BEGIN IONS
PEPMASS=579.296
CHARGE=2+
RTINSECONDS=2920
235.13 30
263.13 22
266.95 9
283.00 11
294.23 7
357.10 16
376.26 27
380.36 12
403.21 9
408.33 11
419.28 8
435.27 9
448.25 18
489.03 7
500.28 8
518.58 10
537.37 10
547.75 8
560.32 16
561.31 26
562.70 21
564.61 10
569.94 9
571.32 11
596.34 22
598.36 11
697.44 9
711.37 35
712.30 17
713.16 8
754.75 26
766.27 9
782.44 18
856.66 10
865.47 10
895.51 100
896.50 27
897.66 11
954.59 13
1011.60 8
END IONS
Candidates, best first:
1. VYIADSTNFK (confidence 0.99)
Mods: none
Molecular formula: C53H80N12O17
Calculated monoisotopic mass: 1156.5764 Da
Share of listed intensity explained: 53%
Source protein: Oxalate decarboxylase OxdC (oxdC, O34714)
Position in protein: 243-252
Neutral mass: 1156.577 Da
Residues whose order the peaks leave open: V1-Y2, S6-T7
Fragment assignments:
* 235.13 = a2
* 263.13 = b2
* 294.23 = y2
* 376.26 = b3
* 408.33 = y3
* 419.28 = a4
* 448.25 = y8++
* 596.34 = y5
* 711.37 = y6
* 712.30 = y6 M+1
* 782.44 = y7
* 895.51 = y8
* 896.50 = y8 M+1
* 1011.60 = b9

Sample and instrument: The specimen is from Bacillus subtilis subsp. subtilis str. 168. The study sought binding partners of the c-di-AMP receptor protein DarB in Bacillus subtilis. His-tagged DarB immobilised on a Ni-NTA column was incubated with B. subtilis crude extract, with an empty vector column as control. In vivo, Strep-tagged DarB or an empty vector was enriched from cells grown at low or high potassium, and co-eluting proteins were identified by LC-MS/MS of gel bands. Proteins were cut into peptides with trypsin. Peptides were fragmented with CID. Fragments were measured at unit resolution, so match them within 0.5 m/z.